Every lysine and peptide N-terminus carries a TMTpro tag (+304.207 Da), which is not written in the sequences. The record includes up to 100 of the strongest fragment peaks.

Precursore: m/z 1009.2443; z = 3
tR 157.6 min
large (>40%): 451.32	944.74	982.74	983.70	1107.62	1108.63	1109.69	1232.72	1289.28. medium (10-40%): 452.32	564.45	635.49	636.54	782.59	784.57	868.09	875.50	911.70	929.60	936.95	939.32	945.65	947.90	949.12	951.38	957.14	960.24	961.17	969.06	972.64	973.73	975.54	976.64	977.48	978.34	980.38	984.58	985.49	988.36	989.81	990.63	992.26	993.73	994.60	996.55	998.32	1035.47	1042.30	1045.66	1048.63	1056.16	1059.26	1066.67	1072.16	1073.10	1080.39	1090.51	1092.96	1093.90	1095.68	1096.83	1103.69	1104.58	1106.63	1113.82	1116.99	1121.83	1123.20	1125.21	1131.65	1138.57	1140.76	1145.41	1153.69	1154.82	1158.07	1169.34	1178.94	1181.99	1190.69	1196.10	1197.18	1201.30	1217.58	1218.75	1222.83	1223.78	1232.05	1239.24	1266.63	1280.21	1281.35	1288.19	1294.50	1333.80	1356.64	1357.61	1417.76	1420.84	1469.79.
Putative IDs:
#1 QNVQGLYPQSPLLSTIAEFALK: 0.99
Precursor error: -1.1 ppm
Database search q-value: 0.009
Residues the ladder does not order: Q1-V3, Q4-L6, P8-T15, A17-E18
Matched peaks:
- 451.32: y(1)
- 564.45: y(2)
- 635.49: y(3)
- 782.59: y(4)
- 982.74: y(6)
- 1095.68: y(7)
- 960.24: y(15)++
- 1190.69: y(19)++
- 944.74: b(6)
- 1107.62: b(7)
- 911.70: y(5) or y(14)++
- 452.32: y(1) isotope
- 945.65: b(6) isotope
- 983.70: y(6) isotope

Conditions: The sample was obtained from Homo sapiens. Trypsin digestion with RapiGest, TMTpro 16plex labelling, C18 SPE, Accucore150 column 180 min gradient, Orbitrap Fusion Lumos, MS3 TMT with real-time search. Sample conditions: strain: HEK293T; material: cultured cells; extract: AHA-labelled newly synthesized proteins, streptavidin enrichment. Peptides were produced with trypsin as the protease. Instrument used: Orbitrap Fusion Lumos. Fragmentation used: CID. The fragment scans are low resolution (about ±0.5 m/z).